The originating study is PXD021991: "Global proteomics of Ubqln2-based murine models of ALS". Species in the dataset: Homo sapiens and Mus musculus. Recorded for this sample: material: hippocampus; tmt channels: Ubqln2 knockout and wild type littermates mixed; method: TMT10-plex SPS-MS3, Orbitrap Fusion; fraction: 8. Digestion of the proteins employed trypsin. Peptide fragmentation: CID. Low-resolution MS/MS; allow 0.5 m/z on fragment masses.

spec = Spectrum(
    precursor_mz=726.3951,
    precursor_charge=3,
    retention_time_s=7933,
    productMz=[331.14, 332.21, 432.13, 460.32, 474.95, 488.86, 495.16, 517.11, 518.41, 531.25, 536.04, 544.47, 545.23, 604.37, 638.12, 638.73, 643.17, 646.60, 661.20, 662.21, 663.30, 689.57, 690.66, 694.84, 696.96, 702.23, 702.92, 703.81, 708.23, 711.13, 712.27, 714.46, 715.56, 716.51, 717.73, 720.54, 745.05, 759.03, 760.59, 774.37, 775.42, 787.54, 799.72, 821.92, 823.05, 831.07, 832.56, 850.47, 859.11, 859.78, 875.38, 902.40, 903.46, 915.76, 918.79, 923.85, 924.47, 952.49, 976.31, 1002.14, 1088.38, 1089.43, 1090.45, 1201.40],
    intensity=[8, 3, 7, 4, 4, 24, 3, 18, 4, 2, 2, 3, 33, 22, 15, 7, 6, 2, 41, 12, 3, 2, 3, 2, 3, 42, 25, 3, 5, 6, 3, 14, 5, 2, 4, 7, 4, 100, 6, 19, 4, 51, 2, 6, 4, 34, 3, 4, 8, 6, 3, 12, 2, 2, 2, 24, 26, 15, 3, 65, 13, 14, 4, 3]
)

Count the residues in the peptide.
18 amino acid residues.

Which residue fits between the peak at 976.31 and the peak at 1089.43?
The match is leucine or isoleucine (L/I): gap 113.12, residue mass 113.08.

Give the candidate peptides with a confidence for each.
[TMT6plex]-HQPAEALIWQIGSGEGVR - 99%

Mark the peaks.
331.14 is y3; 460.32 is y4; 517.11 is y5; 604.37 is y6; 661.20 is y7; 774.37 is y8; 902.40 is y9; 1088.38 is y10; 1201.40 is y11; 495.16 is b2; 976.31 is b7; 488.86 is b7 2+; 1089.43 is b8; 638.12 is b9 2+; 702.23 is b10 2+; 759.03 is b11 2+; 787.54 is b12 2+; 831.07 is b13 2+; 924.47 is b15 2+; 952.49 is b16 2+; 1002.14 is b17 2+; 545.23 is y10 2+ or b8 2+; 662.21 is y7 isotope; 775.42 is y8 isotope; 903.46 is y9 isotope; 1090.45 is b8 isotope

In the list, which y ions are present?
y3, y4, y5, y6, y7, y8, y9, y10 and y11.

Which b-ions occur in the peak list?
b2, b7, b8, b9, b10, b11, b12, b13, b15, b16 and b17.